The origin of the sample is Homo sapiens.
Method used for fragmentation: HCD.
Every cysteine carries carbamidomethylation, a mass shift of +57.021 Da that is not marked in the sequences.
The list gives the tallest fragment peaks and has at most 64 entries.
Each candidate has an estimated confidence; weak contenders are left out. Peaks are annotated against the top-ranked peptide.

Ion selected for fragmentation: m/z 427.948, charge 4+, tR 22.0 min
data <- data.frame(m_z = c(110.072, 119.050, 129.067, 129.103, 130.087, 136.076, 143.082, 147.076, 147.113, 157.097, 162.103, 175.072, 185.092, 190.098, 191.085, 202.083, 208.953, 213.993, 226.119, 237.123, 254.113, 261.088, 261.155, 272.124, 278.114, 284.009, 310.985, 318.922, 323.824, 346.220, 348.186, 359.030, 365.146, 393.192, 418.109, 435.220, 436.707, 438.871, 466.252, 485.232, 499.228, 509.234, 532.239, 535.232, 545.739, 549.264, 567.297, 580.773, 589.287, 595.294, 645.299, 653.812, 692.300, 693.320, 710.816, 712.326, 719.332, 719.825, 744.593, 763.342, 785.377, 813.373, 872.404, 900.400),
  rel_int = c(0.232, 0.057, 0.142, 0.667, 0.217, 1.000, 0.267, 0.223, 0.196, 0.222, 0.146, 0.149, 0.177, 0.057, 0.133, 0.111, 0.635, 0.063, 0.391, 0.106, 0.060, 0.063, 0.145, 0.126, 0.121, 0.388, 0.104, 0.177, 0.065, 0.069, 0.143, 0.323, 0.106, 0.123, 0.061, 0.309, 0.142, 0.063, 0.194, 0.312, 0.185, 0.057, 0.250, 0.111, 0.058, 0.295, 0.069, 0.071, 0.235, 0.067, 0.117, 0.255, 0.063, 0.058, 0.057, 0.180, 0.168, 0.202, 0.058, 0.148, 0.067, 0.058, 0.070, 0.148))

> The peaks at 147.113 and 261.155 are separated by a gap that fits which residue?
gap=114.042; residue=asparagine (N); residue mass=114.043

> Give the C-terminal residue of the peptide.
Lysine, K.

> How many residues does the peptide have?
Length: 15 residues.

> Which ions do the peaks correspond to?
{"y1": 147.11, "y2": 261.16, "y3": 348.19, "y4": 435.22, "y5": 549.26, "y6": 712.33, "y10^2": 589.29, "y10^3": 393.19, "y11^2": 653.81, "y12^2": 719.33, "b2": 185.09, "b3": 272.12, "b9^2": 499.23, "y1-H2O": 129.10, "y1-NH3": 130.09, "y5-NH3": 532.24, "y11-NH3^2": 645.30, "y12-NH3^2": 710.82, "b3-H2O": 254.11, "a2": 157.10, "SS-CO internal": 147.08, "SS internal": 175.07, "NS internal": 202.08, "ME internal": 261.09, "YN internal": 278.11, "YNS internal": 365.15, "TRAH internal": 466.25, "H immonium": 110.07, "Y immonium": 136.08}

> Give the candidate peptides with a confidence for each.
PSSMETRAHYNSSNK
Assignment confidence: confident, 99%
Lower-ranked matches: -

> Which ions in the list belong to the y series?
y1, y2, y3, y4, y5, y6, y10, y11 and y12.

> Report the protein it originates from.
Glutaryl-CoA dehydrogenase, mitochondrial (GCDH, Q92947), residues 188 to 202.

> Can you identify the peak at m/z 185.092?
m/z 185.092 is identified as b2, representing the first 2 residues (PS), charge 1+.